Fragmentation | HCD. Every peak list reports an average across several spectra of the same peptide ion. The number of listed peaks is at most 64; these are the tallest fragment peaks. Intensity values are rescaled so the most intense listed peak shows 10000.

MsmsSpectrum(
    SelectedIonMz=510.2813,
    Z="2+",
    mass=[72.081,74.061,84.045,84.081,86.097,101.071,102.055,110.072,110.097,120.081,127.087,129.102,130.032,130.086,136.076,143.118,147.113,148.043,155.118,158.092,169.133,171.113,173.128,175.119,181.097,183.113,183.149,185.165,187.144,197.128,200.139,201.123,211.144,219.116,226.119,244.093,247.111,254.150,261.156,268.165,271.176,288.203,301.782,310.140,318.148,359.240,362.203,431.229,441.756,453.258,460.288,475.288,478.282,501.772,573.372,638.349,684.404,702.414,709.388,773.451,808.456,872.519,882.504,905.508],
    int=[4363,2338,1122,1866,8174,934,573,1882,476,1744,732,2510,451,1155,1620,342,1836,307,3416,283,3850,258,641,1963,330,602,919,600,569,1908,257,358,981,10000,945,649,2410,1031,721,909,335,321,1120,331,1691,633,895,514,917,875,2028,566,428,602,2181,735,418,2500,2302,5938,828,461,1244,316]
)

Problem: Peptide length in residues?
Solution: Residue count: 9.

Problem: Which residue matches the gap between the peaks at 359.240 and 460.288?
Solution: The peaks are 101.048 apart, matching threonine (T) with residue mass 101.048.

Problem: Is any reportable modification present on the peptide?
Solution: Yes, modified as follows: oxidation on M1.

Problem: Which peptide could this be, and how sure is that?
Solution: M[+15.9949]VAELTALR 99%

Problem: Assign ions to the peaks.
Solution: 219.116 [a2], 86.097 [Imm-L/I], 773.451 [y7], 72.081 [Imm-V], 702.414 [y6], 247.111 [b2], 74.061 [Imm-T], 573.372 [y5], 460.288 [y4], 175.119 [y1], 318.148 [b3], 84.045 [Imm-E-H2O], 254.150 [b3-CH4SO], 359.240 [y3], 183.113 [b2-CH4SO], 501.772 [precursor-NH3(2+)], 102.055 [Imm-E], 872.519 [y8], 478.282 [precursor-CH4SO(2+)], 684.404 [y6-H2O], 143.118 [VA-CO internal], 271.176 [y2-NH3], 288.203 [y2], 158.092 [y1-NH3], 171.113 [VA internal]

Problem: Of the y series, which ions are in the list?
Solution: y1, y2, y3, y4, y5, y6, y7 and y8.

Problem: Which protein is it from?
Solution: T-protein (tyrA, P07023), residues 1 to 9.